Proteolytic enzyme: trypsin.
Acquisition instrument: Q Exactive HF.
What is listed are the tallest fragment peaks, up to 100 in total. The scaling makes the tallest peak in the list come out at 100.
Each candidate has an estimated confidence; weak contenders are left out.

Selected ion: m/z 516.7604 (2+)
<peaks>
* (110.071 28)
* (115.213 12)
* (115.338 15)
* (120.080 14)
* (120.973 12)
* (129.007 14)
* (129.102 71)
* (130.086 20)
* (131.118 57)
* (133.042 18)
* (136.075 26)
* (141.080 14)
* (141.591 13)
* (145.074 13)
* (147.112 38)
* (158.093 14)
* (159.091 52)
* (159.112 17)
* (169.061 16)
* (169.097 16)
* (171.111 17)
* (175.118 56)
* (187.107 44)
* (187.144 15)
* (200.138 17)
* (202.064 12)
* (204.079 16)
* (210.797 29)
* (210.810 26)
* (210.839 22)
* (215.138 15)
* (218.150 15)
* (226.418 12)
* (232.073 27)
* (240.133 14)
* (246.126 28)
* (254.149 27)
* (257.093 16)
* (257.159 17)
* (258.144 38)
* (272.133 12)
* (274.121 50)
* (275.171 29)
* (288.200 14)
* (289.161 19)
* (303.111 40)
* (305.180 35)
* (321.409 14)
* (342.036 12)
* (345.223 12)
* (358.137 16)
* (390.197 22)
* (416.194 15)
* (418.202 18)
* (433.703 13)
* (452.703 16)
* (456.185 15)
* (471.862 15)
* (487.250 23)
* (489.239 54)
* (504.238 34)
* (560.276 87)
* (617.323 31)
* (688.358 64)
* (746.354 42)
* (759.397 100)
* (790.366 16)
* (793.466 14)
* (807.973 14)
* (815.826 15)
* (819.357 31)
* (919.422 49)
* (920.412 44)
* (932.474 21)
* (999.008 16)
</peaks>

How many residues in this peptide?
It has 9 residues.

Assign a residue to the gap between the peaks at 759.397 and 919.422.
It works out to 160.025, which fits cysteine (C) with carbamidomethylation (residue mass 160.031).

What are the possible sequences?
IC[+57.0215]AALNDQK - high

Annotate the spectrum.
147.112 (y1+ +K), 275.171 (y2+ +Q), 390.197 (y3+ +D), 504.238 (y4+ +N), 617.323 (y5+ +L), 688.358 (y6+ +A), 759.397 (y7+ +A), 919.422 (y8+ +C[+57.0215]), 274.121 (b2+ +IC[+57.0215]), 416.194 (b4+ +AA), 129.102 (y1-H2O+), 130.086 (y1-NH3+), 257.159 (y2-H2O+), 258.144 (y2-NH3+), 246.126 (a2+), 303.111 (internal C[+57.0215]AA), 133.042 (imm C(cam))